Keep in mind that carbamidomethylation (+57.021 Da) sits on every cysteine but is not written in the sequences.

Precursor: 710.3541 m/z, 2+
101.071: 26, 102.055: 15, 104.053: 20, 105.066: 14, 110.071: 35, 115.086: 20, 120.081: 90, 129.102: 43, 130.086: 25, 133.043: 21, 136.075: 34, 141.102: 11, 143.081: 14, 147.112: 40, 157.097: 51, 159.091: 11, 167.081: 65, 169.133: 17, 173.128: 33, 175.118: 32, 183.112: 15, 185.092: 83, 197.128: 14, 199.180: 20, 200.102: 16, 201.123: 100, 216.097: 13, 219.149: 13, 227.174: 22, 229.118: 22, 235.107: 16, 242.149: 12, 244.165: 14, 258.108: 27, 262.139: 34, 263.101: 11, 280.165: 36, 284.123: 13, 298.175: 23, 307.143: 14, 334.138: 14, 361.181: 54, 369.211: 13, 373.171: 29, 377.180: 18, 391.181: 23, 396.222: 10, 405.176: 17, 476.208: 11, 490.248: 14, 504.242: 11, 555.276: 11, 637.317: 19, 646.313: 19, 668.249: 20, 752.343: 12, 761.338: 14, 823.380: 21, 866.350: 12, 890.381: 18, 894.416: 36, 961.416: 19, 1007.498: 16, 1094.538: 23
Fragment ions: y1 147.11, y2 262.14, y3 391.18, y4 490.25, y5 637.32, y6 752.34, y7 823.38, y8 894.42, y9 1007.50, y10 1094.54, b2 229.12, y1-18 129.10, y1-17 130.09, y3-18 373.17, a2 201.12, a3 298.18, int(AAD) 258.11, int(ADF) 334.14, int(PSIA) 369.21, int(AADF) 405.18, int(PSIAAD) 555.28, immonium E 102.06, immonium F 120.08
Top hit: DLPSIAADFVEDK
ID confidence: 99%
Modified residues: none | Matched intensity: 42% | Protein match: Albumin (Alb, P02770) | Protein positions: 325-337 | Observed mass: 1418.694 Da

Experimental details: Sample source (organism): Rattus norvegicus. Experimental condition: method: nanoLC-MS/MS, data-dependent acquisition, label-free. Digestion was done with trypsin.